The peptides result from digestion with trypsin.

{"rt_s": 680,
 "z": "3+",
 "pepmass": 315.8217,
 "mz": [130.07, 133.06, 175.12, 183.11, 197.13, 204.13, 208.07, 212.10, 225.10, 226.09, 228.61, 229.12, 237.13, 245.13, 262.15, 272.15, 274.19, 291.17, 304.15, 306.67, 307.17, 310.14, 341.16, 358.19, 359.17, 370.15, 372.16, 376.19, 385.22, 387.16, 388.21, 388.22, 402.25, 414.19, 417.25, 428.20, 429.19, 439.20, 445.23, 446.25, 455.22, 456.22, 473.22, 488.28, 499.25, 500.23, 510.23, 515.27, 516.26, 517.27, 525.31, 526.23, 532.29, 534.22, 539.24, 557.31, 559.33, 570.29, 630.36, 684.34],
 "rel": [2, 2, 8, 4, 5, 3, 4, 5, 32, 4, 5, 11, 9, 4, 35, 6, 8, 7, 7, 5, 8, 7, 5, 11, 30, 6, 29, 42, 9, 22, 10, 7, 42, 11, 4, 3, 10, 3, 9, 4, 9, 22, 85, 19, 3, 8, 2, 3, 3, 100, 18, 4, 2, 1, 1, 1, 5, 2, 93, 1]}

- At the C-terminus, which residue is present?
  Residue: arginine (R).

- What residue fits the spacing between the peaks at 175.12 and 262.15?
  A gap of 87.03 fits serine (S), residue mass 87.03.

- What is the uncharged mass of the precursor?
  Neutral mass: 944.443 Da; formula: (m/z − 1.00728) × 3.

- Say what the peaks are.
  175.12 y1+; 225.10 b2+; 228.61 y4-NH3++; 237.13 y4++; 245.13 y2-NH3+; 262.15 y2+; 310.14 parent-NH3+++; 358.19 y3-H2O+; 359.17 y3-NH3+; 372.16 b3+; 376.19 y3+; 456.22 y4-NH3+; 473.22 b4+

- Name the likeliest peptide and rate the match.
  SHFTPNSR 99%